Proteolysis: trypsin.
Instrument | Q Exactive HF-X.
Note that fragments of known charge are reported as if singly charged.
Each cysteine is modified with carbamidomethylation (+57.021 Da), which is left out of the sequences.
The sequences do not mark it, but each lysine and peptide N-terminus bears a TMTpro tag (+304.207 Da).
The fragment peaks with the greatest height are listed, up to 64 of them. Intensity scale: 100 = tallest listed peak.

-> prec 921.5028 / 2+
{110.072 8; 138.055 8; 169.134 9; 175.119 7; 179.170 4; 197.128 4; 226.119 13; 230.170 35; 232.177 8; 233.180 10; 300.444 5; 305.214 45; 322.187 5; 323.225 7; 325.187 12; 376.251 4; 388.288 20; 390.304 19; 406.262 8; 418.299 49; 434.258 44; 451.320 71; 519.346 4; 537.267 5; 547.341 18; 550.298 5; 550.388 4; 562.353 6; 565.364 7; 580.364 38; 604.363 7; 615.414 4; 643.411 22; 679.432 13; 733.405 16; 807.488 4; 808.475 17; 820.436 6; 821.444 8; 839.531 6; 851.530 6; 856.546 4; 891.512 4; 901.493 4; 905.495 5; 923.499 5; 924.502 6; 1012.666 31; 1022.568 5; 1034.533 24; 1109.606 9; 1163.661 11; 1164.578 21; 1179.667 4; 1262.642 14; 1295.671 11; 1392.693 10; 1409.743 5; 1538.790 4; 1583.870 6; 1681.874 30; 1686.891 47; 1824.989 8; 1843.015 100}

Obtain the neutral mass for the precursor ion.
1840.991 Da, where the mass equals 2 times (m/z − 1.00728).

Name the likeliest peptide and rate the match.
1. EIGQ(+0.98)SVDEVEK	0.99

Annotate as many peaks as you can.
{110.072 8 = ?; 138.055 8 = ?; 169.134 9 = ?; 175.119 7 = ?; 179.170 4 = ?; 197.128 4 = ?; 226.119 13 = ?; 230.170 35 = ?; 232.177 8 = ?; 233.180 10 = ?; 300.444 5 = ?; 305.214 45 = whole tag; 322.187 5 = ?; 323.225 7 = ?; 325.187 12 = ?; 376.251 4 = ?; 388.288 20 = ?; 390.304 19 = ?; 406.262 8 = a1; 418.299 49 = ?; 434.258 44 = b1; 451.320 71 = y1; 519.346 4 = a2; 537.267 5 = ?; 547.341 18 = b2; 550.298 5 = ?; 550.388 4 = ?; 562.353 6 = y2-H2O; 565.364 7 = ?; 580.364 38 = y2; 604.363 7 = b3; 615.414 4 = ?; 643.411 22 = ?; 679.432 13 = y3; 733.405 16 = b4; 807.488 4 = ?; 808.475 17 = y4; 820.436 6 = b5; 821.444 8 = ?; 839.531 6 = ?; 851.530 6 = ?; 856.546 4 = ?; 891.512 4 = ?; 901.493 4 = b6-H2O; 905.495 5 = y5-H2O; 923.499 5 = y5; 924.502 6 = ?; 1012.666 31 = ?; 1022.568 5 = y6; 1034.533 24 = b7; 1109.606 9 = y7; 1163.661 11 = ?; 1164.578 21 = ?; 1179.667 4 = ?; 1262.642 14 = b9; 1295.671 11 = y9; 1392.693 10 = ?; 1409.743 5 = ?; 1538.790 4 = ?; 1583.870 6 = ?; 1681.874 30 = ?; 1686.891 47 = ?; 1824.989 8 = ?; 1843.015 100 = ?}

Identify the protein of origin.
Spectrin beta chain, non-erythrocytic 1 (SPTBN1, Q01082), residues 2044 to 2054.